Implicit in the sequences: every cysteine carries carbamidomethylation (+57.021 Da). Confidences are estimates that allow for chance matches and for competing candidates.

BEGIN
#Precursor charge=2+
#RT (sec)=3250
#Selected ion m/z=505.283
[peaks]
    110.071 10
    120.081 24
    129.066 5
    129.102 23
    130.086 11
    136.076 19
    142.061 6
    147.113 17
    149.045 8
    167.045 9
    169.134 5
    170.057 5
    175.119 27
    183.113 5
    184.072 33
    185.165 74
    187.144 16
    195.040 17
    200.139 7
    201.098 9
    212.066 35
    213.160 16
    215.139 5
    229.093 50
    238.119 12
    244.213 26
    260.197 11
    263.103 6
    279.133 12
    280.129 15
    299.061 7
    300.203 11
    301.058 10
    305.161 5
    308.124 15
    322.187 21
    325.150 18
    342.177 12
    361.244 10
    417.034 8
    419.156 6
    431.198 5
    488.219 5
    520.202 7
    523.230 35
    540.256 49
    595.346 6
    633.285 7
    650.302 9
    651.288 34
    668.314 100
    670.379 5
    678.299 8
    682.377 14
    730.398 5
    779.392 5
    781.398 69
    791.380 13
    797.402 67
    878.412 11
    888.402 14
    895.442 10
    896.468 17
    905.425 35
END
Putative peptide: LVDSSFTLK
Estimated probability: 99%
PTMs: none
Elemental formula: C46H76N10O15
Share of listed intensity explained: 25%
Bond coverage: 7 of 8
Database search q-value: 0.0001
Source protein: Diaphanous protein, homolog 1, putative (EHI_118260, C4LZ08)
Residues: 155-163
Observed mass: 1008.551 Da
Assigned peaks: [(185.165, "a2"), (797.402, "y7"), (120.081, "imm F"), (129.102, "y1-H2O"), (147.113, "y1"), (896.468, "y8"), (213.160, "b2"), (682.377, "y6"), (260.197, "y2"), (130.086, "y1-NH3"), (361.244, "y3"), (595.346, "y5"), (779.392, "y7-H2O")]

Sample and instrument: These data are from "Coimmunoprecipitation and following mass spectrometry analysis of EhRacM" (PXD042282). Taxon: Entamoeba histolytica HM-1:IMSS. DSP crosslinking, anti-HA agarose immunoprecipitation, HA-peptide elution; SP3 cleanup, reduction/alkylation, on-bead trypsin digestion; nanoLC C18 reverse-phase, Orbitrap Fusion Lumos DDA with HCD; Mascot/Scaffold search. Experimental condition: strain: HM-1:IMSS; material: trophozoites; genotype: empty vector (pEhEx-HA mock); treatment: DSP crosslinking; medium: BIS medium; extract: anti-HA co-immunoprecipitation eluate. Peptides were generated by digestion with trypsin. The instrument in this experiment was Orbitrap Fusion Lumos.